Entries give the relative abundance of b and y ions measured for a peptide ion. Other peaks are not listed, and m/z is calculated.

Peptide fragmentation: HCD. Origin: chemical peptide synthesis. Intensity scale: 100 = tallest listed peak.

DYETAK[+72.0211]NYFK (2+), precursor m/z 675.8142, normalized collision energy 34
• 147.113 | 39 "y1"
• 279.098 | 63 "b2"
• 294.181 | 39 "y2"
• 386.205 | 19 "y5²⁺"
• 408.140 | 13 "b3"
• 421.724 | 3 "y6²⁺"
• 457.245 | 33 "y3"
• 509.188 | 3 "b4"
• 571.287 | 50 "y4"
• 580.225 | 2 "b5"
• 771.404 | 54 "y5"
• 842.441 | 60 "y6"
• 943.488 | 100 "y7"
• 1072.531 | 62 "y8"

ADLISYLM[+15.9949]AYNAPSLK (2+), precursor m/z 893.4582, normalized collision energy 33
• 147.113 | 18 "y1"
• 187.071 | 13 "b2"
• 260.197 | 16 "y2"
• 300.155 | 100 "b3"
• 347.229 | 12 "y3"
• 413.239 | 10 "b4"
• 444.282 | 99 "y4"
• 500.271 | 5 "b5"
• 515.319 | 31 "y5"
• 629.362 | 29 "y6"
• 663.335 | 5 "b6"
• 792.425 | 26 "y7"
• 863.462 | 37 "y8"
• 1010.498 | 29 "y9"
• 1123.582 | 27 "y10"
• 1286.645 | 12 "y11"
• 1373.677 | 32 "y12"

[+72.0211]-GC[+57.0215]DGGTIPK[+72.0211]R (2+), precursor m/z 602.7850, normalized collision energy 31
• 130.050 | 21 "b1"
• 175.119 | 100 "y1"
• 372.224 | 2 "y6²⁺"
• 375.235 | 6 "y2"
• 462.129 | 12 "b4"
• 472.288 | 77 "y3"
• 519.150 | 8 "b5"
• 585.372 | 30 "y4"
• 686.420 | 11 "y5"
• 743.441 | 14 "y6"
• 800.462 | 18 "y7"
• 830.335 | 1 "b8"
• 915.489 | 13 "y8"

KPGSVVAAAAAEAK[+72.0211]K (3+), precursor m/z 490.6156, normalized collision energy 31
• 147.113 | 100 "y1"
• 226.155 | 4 "b2"
• 283.176 | 4 "b3"
• 320.195 | 11 "b7²⁺"
• 345.195 | 1 "y6²⁺"
• 347.229 | 18 "y2"
• 391.232 | 7 "b9²⁺"
• 418.266 | 35 "y3"
• 426.751 | 35 "b10²⁺"
• 462.269 | 4 "b11²⁺"
• 547.309 | 45 "y4"
• 568.345 | 24 "b6"
• 618.346 | 52 "y5"
• 639.382 | 36 "b7"
• 689.383 | 36 "y6"
• 710.420 | 43 "b8"
• 760.420 | 24 "y7"
• 781.457 | 28 "b9"
• 831.457 | 8 "y8"
• 1001.563 | 3 "y10"